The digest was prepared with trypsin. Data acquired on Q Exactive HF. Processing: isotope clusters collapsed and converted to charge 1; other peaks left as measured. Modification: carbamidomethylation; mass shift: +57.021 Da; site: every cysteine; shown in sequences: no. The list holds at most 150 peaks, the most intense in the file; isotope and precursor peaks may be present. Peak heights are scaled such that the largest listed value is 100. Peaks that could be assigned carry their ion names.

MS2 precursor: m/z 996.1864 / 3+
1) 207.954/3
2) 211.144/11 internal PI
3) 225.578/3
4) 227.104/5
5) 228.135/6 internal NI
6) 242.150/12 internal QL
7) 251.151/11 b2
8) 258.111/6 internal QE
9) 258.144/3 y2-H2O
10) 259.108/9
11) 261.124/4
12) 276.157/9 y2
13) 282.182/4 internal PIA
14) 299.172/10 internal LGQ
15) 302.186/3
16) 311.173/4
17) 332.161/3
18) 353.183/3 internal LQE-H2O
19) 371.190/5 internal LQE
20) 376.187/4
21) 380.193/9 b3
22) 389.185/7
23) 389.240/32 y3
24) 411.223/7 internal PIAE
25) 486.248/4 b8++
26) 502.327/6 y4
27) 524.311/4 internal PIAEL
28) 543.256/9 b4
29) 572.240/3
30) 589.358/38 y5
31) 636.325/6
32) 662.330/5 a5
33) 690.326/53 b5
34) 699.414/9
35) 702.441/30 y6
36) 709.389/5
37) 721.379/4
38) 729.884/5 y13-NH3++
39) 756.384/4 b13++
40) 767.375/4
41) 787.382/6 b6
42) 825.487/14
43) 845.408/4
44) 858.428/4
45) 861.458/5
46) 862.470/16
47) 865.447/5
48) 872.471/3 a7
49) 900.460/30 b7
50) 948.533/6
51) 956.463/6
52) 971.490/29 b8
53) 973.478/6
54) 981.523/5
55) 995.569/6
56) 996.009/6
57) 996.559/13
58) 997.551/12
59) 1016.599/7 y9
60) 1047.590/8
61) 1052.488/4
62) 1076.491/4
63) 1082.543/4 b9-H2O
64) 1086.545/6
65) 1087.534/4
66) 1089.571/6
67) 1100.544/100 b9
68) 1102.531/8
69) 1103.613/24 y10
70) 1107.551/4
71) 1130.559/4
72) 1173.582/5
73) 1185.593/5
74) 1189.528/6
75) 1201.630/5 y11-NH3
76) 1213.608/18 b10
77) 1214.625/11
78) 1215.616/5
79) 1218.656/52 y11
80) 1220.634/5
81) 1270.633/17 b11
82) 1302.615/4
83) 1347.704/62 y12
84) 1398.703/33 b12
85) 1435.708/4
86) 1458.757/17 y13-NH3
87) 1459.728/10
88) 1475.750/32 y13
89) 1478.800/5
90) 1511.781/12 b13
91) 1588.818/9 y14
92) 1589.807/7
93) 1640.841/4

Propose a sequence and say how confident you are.
LHEYFPIAELGQLQEDSSNILSILEK
Confidence: near certain
Next best: nothing close